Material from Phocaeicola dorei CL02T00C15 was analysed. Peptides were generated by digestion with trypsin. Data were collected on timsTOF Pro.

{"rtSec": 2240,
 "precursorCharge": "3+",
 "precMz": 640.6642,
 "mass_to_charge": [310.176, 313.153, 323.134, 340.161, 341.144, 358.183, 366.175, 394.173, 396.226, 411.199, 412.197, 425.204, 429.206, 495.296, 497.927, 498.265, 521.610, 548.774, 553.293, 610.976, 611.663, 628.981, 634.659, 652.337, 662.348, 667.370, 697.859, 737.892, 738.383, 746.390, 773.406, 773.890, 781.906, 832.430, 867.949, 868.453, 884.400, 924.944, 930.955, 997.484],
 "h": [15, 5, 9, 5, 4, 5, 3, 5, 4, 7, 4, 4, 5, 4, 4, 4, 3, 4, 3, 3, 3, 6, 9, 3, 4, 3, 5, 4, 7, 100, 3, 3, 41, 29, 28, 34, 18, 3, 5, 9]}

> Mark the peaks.
310.176 (y_2); 425.204 (y_3); 553.293 (y_4); 884.400 (y_7); 997.484 (y_8); 548.774 (y_9²⁺); 662.348 (y_11²⁺); 697.859 (y_12²⁺); 746.390 (y_13²⁺); 781.906 (y_14²⁺); 832.430 (y_15²⁺); 867.949 (y_16²⁺); 429.206 (b_5); 773.406 (y_14-NH3²⁺); 340.161 (b_4-H2O); 341.144 (b_4-NH3); 411.199 (b_5-H2O); 634.659 (prec-H2O³⁺); 396.226 (int PAIN); 495.296 (int PAINV); 868.453 (y_16²⁺ 13C)

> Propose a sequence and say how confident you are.
ANATAPAINVIESDKDYK
Estimated probability: 0.99
Competing matches: -